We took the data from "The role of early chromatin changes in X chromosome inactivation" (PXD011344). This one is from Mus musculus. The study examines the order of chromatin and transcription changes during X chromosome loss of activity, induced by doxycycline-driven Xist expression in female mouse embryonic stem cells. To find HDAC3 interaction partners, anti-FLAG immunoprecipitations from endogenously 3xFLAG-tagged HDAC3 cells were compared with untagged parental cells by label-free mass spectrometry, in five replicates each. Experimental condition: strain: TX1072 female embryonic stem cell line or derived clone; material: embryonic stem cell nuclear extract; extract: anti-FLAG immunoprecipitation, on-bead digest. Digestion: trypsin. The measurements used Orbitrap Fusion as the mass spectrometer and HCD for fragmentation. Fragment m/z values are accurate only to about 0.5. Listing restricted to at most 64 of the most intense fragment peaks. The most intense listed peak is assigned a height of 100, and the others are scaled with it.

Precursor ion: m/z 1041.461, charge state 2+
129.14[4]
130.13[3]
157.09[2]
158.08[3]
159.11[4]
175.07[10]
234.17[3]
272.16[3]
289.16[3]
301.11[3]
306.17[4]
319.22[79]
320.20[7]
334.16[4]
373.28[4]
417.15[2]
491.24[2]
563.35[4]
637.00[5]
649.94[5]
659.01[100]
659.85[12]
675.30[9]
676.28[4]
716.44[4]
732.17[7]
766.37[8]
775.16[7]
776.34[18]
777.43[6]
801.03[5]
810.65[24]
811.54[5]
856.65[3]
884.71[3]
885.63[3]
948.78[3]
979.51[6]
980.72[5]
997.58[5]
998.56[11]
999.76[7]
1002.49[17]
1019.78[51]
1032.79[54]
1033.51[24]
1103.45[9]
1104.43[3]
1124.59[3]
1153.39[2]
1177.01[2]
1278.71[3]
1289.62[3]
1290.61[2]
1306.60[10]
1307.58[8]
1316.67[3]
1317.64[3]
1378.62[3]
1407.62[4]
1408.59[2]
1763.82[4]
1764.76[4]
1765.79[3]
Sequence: WFESTDGRTPETPSGDGSR (confidence 99%)
Mods: none
Formula: C87H128N26O34
Intensity explained: 66%
Bond coverage: 11 of 18
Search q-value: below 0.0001
Source protein: TRIO and F-actin-binding protein (Triobp, Q99KW3)
Taxon: Mus musculus
Neutral mass: 2080.907 Da
Peak labels: {"157.09": "y1-H2O", "158.08": "y1-NH3", "175.07": "y1", "301.11": "y3-H2O", "306.17": "a2", "319.22": "y3", "334.16": "b2", "417.15": "y4-NH3", "491.24": "y5", "659.01": "y13++", "675.30": "y7", "676.28": "y7 isotope", "716.44": "y14++", "766.37": "b6", "776.34": "y8", "777.43": "y8 isotope", "810.65": "y16++", "979.51": "b8", "1002.49": "y10", "1032.79": "precursor-H2O++", "1103.45": "y11", "1104.43": "y11 isotope", "1289.62": "b11-NH3", "1290.61": "b11-NH3 isotope", "1306.60": "b11", "1307.58": "b11 isotope", "1316.67": "y13", "1407.62": "b12", "1408.59": "b12 isotope", "1763.82": "b16", "1764.76": "b16 isotope"}